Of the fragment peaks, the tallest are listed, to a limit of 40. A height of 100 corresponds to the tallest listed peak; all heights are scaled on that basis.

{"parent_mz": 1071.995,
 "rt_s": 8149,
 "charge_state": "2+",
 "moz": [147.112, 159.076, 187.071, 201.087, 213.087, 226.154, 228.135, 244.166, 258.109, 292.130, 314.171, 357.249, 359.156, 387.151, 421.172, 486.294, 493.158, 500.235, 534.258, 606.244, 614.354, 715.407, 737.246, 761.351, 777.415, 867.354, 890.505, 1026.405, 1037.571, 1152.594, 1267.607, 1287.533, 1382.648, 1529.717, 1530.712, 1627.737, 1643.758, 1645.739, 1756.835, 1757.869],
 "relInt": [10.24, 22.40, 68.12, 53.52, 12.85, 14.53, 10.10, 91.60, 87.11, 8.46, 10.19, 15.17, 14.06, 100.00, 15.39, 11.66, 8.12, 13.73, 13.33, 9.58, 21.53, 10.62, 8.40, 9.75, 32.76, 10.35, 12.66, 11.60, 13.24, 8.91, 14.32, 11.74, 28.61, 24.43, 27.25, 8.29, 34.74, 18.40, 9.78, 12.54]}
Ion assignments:
387.15,b4
244.17,y2
258.11,b3
187.07,b2
201.09,AE internal
1643.76,y13
777.42,y6
1382.65,y11
1530.71,y12 isotope
1529.72,y12
159.08,a2
614.35,y5
421.17,YQE internal
357.25,y3
226.15,y2-H2O
359.16,a4
500.24,b5
534.26,LYQE internal
1037.57,y8
890.51,y7
486.29,y4
147.11,y1
314.17,AEI internal
228.14,IN internal
1756.84,y14
761.35,b7
1152.59,y9
292.13,YQ internal
493.16,FDDD internal
Matches:
* DAAEINFDDDFLYQEIPK [almost certain]
Modified residues: none | Elemental formula: C97H139N21O34 | Theoretical neutral mass: 2141.9793 Da | Intensity explained: 86% | Backbone bonds with an ion: 15 of 17 | Source protein: tRNA-specific adenosine deaminase (B9G79_17820, A0A1Z3NCU8) | Organism: Bdellovibrio bacteriovorus | Measured neutral mass: 2141.975 Da | Residues the ladder does not order: D1-A2

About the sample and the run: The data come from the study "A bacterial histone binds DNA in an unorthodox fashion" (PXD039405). Recorded for this sample: organism: Bdellovibrio bacteriovorus; material: cells; extract: whole cell extract; method: Q Exactive, HCD, 120 min gradient. Peptides were produced with trypsin as the protease. The data were collected using HCD fragmentation.